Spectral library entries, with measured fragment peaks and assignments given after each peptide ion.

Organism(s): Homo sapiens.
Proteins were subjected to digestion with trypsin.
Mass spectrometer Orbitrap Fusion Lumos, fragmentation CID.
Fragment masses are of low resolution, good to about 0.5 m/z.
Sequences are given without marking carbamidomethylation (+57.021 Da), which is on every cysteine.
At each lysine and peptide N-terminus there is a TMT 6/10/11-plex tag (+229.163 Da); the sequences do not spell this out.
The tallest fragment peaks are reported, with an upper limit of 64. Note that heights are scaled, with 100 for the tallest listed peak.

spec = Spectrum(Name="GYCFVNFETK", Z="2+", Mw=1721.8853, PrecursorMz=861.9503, data=[(376.3, 30, "y1"), (422.2, 14, "a2"), (450.4, 16, "b2"), (451.2, 10), (477.4, 86, "y2"), (478.3, 18, "y2 M+1"), (582.2, 15, "a3"), (606.4, 27, "y3"), (607.5, 16), (610.3, 21, "b3"), (611.4, 21), (729.3, 25, "a4"), (730.3, 19), (748.3, 19), (753.5, 24, "y4"), (754.4, 18), (757.3, 59, "b4"), (758.3, 68), (784.0, 50), (785.4, 14), (817.0, 32), (822.5, 10), (828.5, 26), (829.5, 32), (830.5, 14), (831.6, 19), (835.5, 16), (839.7, 32), (840.5, 63), (841.8, 12), (844.7, 25), (845.5, 15), (850.4, 12, "y5-NH3"), (851.5, 23), (853.8, 90), (867.5, 11, "y5"), (868.5, 20), (948.4, 14), (966.5, 36, "y6"), (967.5, 37), (970.5, 23, "b6"), (971.5, 50), (1042.1, 11), (1057.8, 9), (1113.5, 20, "y7"), (1114.6, 30), (1118.5, 32), (1246.5, 28, "b8"), (1247.6, 82), (1273.5, 15, "y8"), (1274.7, 54), (1348.6, 30), (1365.7, 10), (1366.8, 12), (1437.6, 13), (1494.7, 22), (1548.8, 15), (1549.9, 17), (1565.8, 64), (1566.8, 100), (1567.8, 61), (1568.7, 28), (1569.8, 74), (1570.7, 17)])
Confidence: 0.99